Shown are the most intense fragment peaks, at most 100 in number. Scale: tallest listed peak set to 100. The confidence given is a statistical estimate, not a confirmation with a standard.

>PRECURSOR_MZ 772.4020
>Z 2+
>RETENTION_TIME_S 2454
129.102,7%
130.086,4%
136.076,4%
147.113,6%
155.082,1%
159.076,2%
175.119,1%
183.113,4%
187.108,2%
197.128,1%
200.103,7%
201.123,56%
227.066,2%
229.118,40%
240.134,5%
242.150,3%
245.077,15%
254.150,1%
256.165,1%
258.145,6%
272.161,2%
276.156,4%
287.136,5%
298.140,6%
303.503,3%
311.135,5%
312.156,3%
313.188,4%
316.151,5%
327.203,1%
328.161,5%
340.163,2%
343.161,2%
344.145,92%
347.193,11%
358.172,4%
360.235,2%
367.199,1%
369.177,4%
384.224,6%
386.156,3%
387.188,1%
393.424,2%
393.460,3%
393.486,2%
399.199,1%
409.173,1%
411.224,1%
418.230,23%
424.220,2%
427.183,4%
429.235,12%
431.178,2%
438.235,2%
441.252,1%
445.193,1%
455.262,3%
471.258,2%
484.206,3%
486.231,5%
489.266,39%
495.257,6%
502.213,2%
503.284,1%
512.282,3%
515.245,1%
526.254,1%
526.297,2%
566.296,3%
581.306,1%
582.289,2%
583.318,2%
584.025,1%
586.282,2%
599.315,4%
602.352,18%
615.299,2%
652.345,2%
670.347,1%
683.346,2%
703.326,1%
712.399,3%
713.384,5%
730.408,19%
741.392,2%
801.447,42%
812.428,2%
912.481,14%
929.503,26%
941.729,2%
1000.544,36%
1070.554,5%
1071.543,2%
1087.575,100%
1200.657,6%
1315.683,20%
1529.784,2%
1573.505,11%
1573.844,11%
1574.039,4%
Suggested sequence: VEDISAQAQIAAAEK
How sure: very high, 99%
PTMs: none | Molecular formula: C65H110N18O25 | From protein: Putative nascent polypeptide associated complex alpha subunit (Nac alpha) (G4VGM8) | Protein positions: 112-126 | Taxon: Schistosoma mansoni | Residues the ladder does not order: V1-E2
Marked peaks: 147.113 is y1; 276.156 is y2; 347.193 is y3; 418.230 is y4; 489.266 is y5; 602.352 is y6; 730.408 is y7; 801.447 is y8; 929.503 is y9; 1000.544 is y10; 1087.575 is y11; 1200.657 is y12; 1315.683 is y13; 229.118 is b2; 344.145 is b3; 615.299 is b6; 129.102 is y1-H2O; 130.086 is y1-NH3; 258.145 is y2-H2O; 471.258 is y5-H2O; 712.399 is y7-H2O; 713.384 is y7-NH3; 912.481 is y9-NH3; 1070.554 is y11-NH3; 526.254 is b5-H2O; 201.123 is a2; 316.151 is a3; 159.076 is int. SA; 200.103 is int. AQ; 227.066 is int. ED-H2O; 242.150 is int. QI; 245.077 is int. ED; 254.150 is int. ISA-H2O; 256.165 is int. IAA; 272.161 is int. ISA; 287.136 is int. SAQ; 313.188 is int. AQI; 327.203 is int. IAAA; 328.161 is int. QAQ; 343.161 is int. AAAE; 358.172 is int. SAQA; 384.224 is int. AQIA; 387.188 is int. DISA; 399.199 is int. AQAQ; 445.193 is int. EDIS

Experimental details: The analysed material came from Schistosoma mansoni. Recorded for this sample: material: esophageal fragment; time: adult, 45 days after mouse infection. Digestion enzyme: trypsin.